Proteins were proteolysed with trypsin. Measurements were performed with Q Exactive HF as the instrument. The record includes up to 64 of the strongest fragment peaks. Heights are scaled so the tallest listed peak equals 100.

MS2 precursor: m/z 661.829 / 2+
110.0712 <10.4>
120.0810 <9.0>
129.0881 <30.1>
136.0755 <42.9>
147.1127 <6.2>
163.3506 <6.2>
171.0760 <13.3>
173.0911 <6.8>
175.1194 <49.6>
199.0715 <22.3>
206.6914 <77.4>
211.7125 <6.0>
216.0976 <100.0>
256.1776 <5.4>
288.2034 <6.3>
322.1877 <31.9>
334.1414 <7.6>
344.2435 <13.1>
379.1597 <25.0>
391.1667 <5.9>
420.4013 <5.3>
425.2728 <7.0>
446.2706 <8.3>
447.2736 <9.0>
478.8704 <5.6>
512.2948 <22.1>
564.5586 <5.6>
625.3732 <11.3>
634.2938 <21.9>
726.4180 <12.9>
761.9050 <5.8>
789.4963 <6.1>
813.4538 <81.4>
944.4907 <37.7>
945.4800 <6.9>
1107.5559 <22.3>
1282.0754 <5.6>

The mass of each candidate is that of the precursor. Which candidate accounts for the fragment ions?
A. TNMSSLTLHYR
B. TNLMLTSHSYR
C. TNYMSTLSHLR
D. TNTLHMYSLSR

Best fit: C

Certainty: confident, 99%
Peak annotations: 110.0712 imm(H), 136.0755 imm(Y), 175.1194 y1, 199.0715 b2-17, 216.0976 b2, 288.2034 y2, 379.1597 b3, 512.2948 y4, 625.3732 y5, 726.4180 y6, 813.4538 y7, 944.4907 y8, 1107.5559 y9